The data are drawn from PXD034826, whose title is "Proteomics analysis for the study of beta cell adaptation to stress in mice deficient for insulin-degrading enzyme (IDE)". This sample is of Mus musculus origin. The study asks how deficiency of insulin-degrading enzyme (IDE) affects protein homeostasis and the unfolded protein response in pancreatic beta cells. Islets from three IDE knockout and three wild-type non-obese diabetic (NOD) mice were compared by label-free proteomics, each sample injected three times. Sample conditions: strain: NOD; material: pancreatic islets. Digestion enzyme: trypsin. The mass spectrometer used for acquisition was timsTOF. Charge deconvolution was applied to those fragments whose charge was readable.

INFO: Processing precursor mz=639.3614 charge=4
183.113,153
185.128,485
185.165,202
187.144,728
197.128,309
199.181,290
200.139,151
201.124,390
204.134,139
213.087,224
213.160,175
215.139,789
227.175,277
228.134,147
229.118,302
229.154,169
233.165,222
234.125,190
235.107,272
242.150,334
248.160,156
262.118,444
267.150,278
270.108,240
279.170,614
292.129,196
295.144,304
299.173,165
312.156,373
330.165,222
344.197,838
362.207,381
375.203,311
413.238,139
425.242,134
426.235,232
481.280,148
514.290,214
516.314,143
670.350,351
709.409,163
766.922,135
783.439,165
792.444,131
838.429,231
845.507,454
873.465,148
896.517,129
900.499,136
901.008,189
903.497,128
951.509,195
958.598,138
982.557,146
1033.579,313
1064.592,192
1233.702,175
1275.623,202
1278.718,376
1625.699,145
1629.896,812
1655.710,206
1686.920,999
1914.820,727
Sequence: ALLDTLQLGPDALTVHLIH(cam)EVTK - toss-up, 55%; ALLDTLQLGPDALTVHLIHE(cam)VTK - long shot, 20%; something else - long shot, 25%
Fragment ions, assuming the first:
- b2, 185.128
- y2, 248.160
- int(GPD), 270.108
- int(QLG), 299.173
- int(LDT-18), 312.156
- int(LDT), 330.165
- b4, 413.238
- b5, 514.290
- y5, 670.350
- y12^2, 709.409
- y13^2, 766.922
- y6, 783.439
- y7, 896.517
- y16^2, 900.499
- y16^2 13C, 901.008
- y8, 1033.579
- y10, 1233.702
- y14, 1629.896
- y15, 1686.920